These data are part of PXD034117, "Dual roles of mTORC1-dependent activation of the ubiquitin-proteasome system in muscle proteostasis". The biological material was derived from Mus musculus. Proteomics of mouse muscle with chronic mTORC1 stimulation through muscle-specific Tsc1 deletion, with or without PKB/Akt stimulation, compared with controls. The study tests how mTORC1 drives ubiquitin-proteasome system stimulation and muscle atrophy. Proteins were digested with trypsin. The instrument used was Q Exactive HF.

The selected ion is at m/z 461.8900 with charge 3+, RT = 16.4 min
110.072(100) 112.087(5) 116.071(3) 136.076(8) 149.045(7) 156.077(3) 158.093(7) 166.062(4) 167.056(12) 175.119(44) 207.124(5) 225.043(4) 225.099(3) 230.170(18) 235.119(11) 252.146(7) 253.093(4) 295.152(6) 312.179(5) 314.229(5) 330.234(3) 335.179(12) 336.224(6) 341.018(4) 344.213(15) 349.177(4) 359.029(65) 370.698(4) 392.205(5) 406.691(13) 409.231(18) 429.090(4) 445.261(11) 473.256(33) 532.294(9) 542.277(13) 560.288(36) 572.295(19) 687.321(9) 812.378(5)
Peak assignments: 175.119 [y1 +R]; 312.179 [y2 +H]; 409.231 [y3 +P]; 572.295 [y4 +Y]; 687.321 [y5 +D]; 344.213 [b1 +(tmt)-N]; 473.256 [b2 +E]; 560.288 [b3 +S]; 349.177 [b4++ +H]; 812.378 [b5 +D]; 406.691 [b5++]; 158.093 [y1-NH3]; 295.152 [y2-NH3]; 392.205 [y3-NH3]; 542.277 [b3-H2O]; 445.261 [a2]; 532.294 [a3]; 207.124 [internal-PH-CO]; 225.099 [internal-SH]; 235.119 [internal-PH]; 253.093 [internal-HD]; 110.072 [imm H]; 112.087 [imm R-NH3]; 136.076 [imm Y]; 230.170 [intact tag]
Assignment: (tmt)-NESHDYPHR [strong, 90%]
Monoisotopic mass: 1382.6530 Da
Error: -3.5 ppm
Intensity explained: 74%
Backbone bonds with an ion: 8 of 8
Protein match: Tyrosine-protein phosphatase non-receptor type 2 (Ptpn2, Q06180)
Precursor neutral mass: 1382.648 Da